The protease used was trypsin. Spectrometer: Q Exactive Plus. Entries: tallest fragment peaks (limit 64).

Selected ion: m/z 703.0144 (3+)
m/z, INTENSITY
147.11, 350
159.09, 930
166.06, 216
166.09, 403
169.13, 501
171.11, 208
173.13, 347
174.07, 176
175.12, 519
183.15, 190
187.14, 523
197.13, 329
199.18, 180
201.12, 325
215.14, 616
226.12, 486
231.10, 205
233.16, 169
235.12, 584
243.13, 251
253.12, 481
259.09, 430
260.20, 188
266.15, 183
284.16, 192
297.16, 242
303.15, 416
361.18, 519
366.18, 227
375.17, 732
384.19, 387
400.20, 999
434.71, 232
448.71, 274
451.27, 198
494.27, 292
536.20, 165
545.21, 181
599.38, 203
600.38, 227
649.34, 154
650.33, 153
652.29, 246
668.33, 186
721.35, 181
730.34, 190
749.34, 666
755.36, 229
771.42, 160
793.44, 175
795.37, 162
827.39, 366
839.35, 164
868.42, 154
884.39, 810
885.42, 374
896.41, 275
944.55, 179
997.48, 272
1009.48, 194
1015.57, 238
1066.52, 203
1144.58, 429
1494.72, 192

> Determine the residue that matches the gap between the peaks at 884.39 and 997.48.
The peaks are 113.09 apart, matching leucine or isoleucine (L/I) with residue mass 113.08.

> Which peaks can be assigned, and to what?
- 166.09: y1 +F
- 303.15: y2 +H
- 400.20: y3 +P
- 730.34: y6 +GC[+57.0215]L
- 827.39: y7 +P
- 884.39: y8 +G
- 997.48: y9 +I
- 215.14: b2 +IT
- 197.13: b2-H2O
- 187.14: a2
- 652.29: internal PVTC[+57.0215]GH

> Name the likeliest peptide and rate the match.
{"ITPPVTC[+57.0215]GHFIGPGC[+57.0215]LPHF": "99%"}

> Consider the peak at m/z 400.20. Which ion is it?
That peak, m/z 400.20, is y3: the last 3 residues (PHF), charge 1+.

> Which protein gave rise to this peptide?
Acrosin (JEQ12_015287, A0A836D4Z8), residues 139 to 157.

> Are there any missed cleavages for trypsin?
No site was missed.